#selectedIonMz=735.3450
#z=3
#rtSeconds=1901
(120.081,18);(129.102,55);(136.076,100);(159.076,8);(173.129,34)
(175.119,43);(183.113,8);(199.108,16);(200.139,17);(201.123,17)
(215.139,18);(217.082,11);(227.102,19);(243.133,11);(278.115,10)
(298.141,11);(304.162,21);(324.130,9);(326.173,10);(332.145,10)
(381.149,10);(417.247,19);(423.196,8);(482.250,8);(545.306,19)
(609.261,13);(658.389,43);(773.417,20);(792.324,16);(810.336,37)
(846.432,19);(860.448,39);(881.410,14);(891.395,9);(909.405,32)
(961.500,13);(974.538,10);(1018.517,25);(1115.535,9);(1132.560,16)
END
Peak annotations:
m/z 175.119: y1
m/z 304.162: y2
m/z 417.247: y3
m/z 545.306: y4
m/z 658.389: y5
m/z 773.417: y6
m/z 860.448: y7
m/z 961.500: y8
m/z 1018.517: y9
m/z 1132.560: y10
m/z 324.130: b3
m/z 381.149: b4
m/z 609.261: b6
m/z 810.336: b9
m/z 909.405: b10
m/z 1115.535: y10-NH3
m/z 792.324: b9-H2O
m/z 891.395: b10-H2O
m/z 159.076: a2
m/z 881.410: a10
m/z 215.139: int. LE-CO
m/z 243.133: int. LE
m/z 278.115: int. YN
m/z 423.196: int. HGLD
m/z 136.076: imm. Y
Sequences that fit:
1) GEHGLDGSGVYNGTSDLQLER | 99%
Modifications: none | Calculated monoisotopic mass: 2203.0142 Da | Intensity explained: 68% | Bonds covered: 15 of 20 | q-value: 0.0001 | Observed mass: 2203.013 Da

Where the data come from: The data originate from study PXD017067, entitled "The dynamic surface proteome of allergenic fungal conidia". Sample conditions: organism: Alternaria alternata; material: resting conidia. The digesting enzyme was trypsin. The mass spectrometer was Q Exactive.